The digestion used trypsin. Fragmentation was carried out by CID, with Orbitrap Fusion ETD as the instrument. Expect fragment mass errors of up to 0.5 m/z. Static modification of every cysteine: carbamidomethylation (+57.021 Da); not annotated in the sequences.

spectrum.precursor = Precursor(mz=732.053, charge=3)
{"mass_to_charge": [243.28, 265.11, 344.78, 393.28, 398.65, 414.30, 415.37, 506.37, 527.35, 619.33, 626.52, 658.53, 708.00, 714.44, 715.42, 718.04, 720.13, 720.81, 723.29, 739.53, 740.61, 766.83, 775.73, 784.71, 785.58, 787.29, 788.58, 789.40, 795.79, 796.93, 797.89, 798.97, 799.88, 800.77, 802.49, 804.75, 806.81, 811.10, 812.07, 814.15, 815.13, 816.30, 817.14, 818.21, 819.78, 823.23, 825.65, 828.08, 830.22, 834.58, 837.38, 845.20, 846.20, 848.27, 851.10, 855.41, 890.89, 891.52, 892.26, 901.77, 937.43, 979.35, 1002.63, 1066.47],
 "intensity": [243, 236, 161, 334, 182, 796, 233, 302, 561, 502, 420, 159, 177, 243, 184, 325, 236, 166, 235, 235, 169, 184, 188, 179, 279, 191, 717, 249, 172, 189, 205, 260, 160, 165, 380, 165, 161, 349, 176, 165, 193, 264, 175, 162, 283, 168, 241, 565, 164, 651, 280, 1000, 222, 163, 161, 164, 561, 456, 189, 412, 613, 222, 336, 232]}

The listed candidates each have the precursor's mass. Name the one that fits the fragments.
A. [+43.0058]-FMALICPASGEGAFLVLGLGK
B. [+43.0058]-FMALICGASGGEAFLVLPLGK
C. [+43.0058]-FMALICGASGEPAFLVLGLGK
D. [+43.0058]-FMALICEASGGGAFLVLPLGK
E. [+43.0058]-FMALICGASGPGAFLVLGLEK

(D)
The number of matched b and y ions is 10 for A, 13 for B, 10 for C, 15 for D and 10 for E.

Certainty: very likely
Fragment matches:
414.30,y4
527.35,y5 +L
626.52,y6 +V
739.53,y7 +L
788.58,y16^2+
845.20,y17^2+ +I
901.77,y18^2+ +L
937.43,y19^2+ +A
1002.63,y20^2+ +M
393.28,b3 +[+43.0058]-FMA
506.37,b4 +L
979.35,b8
1066.47,b9 +S
834.58,b16^2+
890.89,b17^2+ +L
825.65,b16-18^2+
619.33,b5 or b12^2+
415.37,y4 isotope